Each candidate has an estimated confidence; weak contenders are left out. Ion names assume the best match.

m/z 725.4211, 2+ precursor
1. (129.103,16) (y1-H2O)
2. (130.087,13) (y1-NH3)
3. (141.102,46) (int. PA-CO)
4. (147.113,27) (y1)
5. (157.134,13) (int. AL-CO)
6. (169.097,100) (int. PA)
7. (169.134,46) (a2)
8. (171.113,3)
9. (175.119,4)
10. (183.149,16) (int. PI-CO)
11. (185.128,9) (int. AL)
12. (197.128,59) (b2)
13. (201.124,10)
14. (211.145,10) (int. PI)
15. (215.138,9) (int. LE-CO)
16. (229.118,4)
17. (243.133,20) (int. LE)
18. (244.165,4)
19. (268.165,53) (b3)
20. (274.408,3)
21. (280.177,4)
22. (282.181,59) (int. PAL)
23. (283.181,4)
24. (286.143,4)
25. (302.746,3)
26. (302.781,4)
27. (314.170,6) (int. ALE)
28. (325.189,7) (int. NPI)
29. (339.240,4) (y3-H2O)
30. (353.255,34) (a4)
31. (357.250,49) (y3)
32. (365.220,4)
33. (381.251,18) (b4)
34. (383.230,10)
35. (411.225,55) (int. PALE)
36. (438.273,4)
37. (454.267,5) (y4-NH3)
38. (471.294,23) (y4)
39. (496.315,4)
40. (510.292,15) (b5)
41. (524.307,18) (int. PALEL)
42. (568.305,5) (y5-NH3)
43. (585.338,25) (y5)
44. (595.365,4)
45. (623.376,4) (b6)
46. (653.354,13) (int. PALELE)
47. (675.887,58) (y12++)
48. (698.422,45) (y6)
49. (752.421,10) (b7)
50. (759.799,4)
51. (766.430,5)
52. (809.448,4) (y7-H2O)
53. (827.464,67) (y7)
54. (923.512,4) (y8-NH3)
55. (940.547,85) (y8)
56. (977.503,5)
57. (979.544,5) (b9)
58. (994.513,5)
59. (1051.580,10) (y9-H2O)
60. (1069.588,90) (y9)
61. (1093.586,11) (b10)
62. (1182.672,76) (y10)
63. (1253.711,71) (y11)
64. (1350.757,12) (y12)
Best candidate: VPALELELNNPIK
Est. probability: 99%
Calculated mass: 1448.8239 Da
Share of listed intensity explained: 93%
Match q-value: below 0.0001
Observed mass: 1448.828 Da
Order not shown by the fragments: P11-I12

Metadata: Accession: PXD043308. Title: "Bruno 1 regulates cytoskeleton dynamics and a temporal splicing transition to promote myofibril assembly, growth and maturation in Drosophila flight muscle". Sample: Drosophila melanogaster. Sample conditions: material: flight muscle. Enzymatic digestion was performed using trypsin. The measurements used Q Exactive HF as the mass spectrometer and HCD for fragmentation.